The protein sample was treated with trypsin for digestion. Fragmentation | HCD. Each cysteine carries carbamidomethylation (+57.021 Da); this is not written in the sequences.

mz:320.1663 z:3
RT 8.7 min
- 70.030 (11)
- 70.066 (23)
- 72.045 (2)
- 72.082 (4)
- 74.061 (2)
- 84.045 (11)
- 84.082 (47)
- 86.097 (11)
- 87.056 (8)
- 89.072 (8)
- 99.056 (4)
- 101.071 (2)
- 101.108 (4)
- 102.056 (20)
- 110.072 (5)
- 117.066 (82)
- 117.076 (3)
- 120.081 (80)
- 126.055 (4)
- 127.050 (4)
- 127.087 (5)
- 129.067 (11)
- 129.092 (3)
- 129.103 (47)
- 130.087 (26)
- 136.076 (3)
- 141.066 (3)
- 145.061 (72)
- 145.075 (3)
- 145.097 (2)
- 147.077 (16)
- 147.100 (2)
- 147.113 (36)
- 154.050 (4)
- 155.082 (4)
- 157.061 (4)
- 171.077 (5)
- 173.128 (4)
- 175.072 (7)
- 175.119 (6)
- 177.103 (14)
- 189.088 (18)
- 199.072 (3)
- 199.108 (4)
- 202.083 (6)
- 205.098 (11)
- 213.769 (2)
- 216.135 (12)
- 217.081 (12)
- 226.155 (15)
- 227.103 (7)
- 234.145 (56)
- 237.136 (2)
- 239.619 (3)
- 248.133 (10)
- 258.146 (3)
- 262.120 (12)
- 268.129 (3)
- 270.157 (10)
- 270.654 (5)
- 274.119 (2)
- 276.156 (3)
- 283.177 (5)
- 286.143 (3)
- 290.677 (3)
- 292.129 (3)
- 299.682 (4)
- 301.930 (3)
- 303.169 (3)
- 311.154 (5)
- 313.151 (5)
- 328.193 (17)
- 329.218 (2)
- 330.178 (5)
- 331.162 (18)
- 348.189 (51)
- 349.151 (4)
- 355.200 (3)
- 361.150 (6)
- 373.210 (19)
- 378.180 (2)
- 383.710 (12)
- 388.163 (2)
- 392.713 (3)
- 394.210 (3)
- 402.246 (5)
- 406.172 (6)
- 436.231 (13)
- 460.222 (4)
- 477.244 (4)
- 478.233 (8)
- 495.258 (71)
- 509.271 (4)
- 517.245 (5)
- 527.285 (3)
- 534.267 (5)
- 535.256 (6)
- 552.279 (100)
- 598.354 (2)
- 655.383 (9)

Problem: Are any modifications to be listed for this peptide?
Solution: Negative.

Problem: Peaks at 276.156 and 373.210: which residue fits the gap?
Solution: Spacing 97.054 -> proline (P), residue mass 97.053.

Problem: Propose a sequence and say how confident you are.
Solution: SSEGPKPEK
Confidence: high

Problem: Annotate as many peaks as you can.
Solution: 70.066 is imm. P, 74.061 is y1^2+, 84.045 is imm. E-H2O, 84.082 is imm. K-NH3, 101.108 is imm. K, 102.056 is imm. E, 129.103 is y1-H2O, 130.087 is y1-NH3, 147.077 is a2, 147.113 is y1, 157.061 is b2-H2O, 175.072 is b2, 258.146 is y2-H2O, 276.156 is y2, 290.677 is y5-H2O^2+, 299.682 is y5^2+, 328.193 is y6^2+, 355.200 is y3-H2O, 373.210 is y3, 383.710 is y7-H2O^2+, 392.713 is y7^2+, 436.231 is y8^2+, 598.354 is y5, 655.383 is y6

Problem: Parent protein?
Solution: Protein PRRC2C (PRRC2C, Q9Y520), residues 975 to 983.

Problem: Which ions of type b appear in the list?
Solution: b2.

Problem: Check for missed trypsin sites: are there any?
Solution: Missed sites: 0.